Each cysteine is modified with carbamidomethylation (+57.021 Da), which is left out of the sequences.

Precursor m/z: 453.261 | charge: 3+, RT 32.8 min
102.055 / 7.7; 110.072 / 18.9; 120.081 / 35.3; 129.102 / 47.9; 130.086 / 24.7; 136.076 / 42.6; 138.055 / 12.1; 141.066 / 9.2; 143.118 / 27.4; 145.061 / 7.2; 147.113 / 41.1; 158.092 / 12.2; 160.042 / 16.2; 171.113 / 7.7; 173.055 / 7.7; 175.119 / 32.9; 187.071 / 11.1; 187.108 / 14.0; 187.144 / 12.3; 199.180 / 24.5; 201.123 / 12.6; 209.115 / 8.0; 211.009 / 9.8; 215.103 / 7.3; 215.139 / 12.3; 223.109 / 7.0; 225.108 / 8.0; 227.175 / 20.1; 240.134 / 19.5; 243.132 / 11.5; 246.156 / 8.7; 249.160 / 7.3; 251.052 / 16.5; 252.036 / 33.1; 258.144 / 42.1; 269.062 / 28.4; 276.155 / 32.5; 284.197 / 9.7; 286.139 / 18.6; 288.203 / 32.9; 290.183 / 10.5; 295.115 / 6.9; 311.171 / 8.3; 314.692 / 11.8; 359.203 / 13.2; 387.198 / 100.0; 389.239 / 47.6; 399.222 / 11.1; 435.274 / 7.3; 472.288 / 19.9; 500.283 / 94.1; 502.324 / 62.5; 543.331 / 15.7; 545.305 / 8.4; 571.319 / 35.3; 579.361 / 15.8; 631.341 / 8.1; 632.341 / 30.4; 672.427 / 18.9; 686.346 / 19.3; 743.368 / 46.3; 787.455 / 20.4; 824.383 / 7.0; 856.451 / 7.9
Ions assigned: {"147.113": "y1 +K", "276.155": "y2 +E", "389.239": "y3 +L", "502.324": "y4 +I", "672.427": "y6 +GI", "787.455": "y7 +D", "387.198": "b3 +RTE", "500.283": "b4 +L", "571.319": "b5 +A", "686.346": "b6 +D", "743.368": "b7 +G", "856.451": "b8 +I", "129.102": "y1-18", "130.086": "y1-17", "258.144": "y2-18", "359.203": "a3", "472.288": "a4", "143.118": "int GI-28", "145.061": "int DG-28", "171.113": "int GI", "173.055": "int DG", "187.071": "int AD", "199.180": "int II-28", "215.139": "int EL-28", "227.175": "int II", "243.132": "int EL", "284.197": "int GII", "286.139": "int DGI", "399.222": "int DGII", "102.055": "immonium E"}
ID: RTELADGIILEK
Confidence: 99%
Modifications: none
Elemental formula: C59H104N16O20
Matched intensity: 61%
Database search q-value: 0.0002
Measured neutral mass: 1356.761 Da

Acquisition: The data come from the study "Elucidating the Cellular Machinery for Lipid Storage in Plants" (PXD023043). This sample is of Nicotiana benthamiana origin. Recorded for this sample: material: leaf GFP affinity capture eluate; extract: GFP-Trap pull-down, in-gel trypsin digest. Protease used: trypsin. Spectrometer: Q Exactive.